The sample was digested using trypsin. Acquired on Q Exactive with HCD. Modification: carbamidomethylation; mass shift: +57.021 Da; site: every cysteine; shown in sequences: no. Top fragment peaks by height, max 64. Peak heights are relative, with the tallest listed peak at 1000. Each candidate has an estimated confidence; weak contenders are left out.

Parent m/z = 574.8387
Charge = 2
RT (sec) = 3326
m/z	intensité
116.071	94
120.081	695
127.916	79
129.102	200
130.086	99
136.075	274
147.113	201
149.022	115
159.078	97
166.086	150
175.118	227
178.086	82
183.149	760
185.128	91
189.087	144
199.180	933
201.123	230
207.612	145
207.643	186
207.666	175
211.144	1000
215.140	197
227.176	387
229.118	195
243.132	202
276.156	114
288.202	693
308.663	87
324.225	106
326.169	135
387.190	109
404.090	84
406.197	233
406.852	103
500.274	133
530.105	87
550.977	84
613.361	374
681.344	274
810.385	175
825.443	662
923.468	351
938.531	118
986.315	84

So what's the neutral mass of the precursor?
1147.663 Da, found by subtracting 1.00728 from the m/z and multiplying the difference by 2.

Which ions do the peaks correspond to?
175.118: y1
288.202: y2
500.274: y4
613.361: y5
825.443: y7
938.531: y8
211.144: b2
324.225: b3
183.149: a2
326.169: internal LPD

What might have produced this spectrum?
PLLPDLPDIR (99%)